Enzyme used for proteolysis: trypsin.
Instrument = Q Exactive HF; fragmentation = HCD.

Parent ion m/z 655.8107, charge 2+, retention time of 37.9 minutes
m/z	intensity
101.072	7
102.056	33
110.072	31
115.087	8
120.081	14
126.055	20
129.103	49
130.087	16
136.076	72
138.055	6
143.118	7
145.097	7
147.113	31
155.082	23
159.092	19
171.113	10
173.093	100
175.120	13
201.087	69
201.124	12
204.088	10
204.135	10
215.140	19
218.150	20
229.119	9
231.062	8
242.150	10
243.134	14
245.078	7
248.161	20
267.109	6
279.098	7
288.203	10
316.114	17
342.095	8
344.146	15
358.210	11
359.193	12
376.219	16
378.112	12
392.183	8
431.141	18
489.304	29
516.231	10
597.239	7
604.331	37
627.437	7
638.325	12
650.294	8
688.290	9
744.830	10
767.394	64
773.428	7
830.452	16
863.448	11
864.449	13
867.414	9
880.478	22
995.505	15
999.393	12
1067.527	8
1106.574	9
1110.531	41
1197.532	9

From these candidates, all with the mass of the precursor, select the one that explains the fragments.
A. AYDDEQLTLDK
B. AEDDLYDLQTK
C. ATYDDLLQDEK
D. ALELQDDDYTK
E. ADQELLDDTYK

AEDDLYDLQTK, choice B.

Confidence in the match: 99%
Matched peaks: y_1 (147.113); y_2 (248.161); y_3 (376.219); y_4 (489.304); y_5 (604.331); y_6 (767.394); y_7 (880.478); y_8 (995.505); y_9 (1110.531); b_2 (201.087); b_3 (316.114); b_4 (431.141); y_1-H2O (129.103); y_1-NH3 (130.087); y_3-H2O (358.210); y_3-NH3 (359.193); y_7-NH3 (863.448); a_2 (173.093); int(DL-CO) (201.124); int(DL) (229.119); int(DD) (231.062); int(LQ) (242.150); int(ED) (245.078); int(YD) (279.098); int(DDL) (344.146); int(DLY) (392.183); imm(Q) (101.072); imm(E) (102.056); imm(Y) (136.076)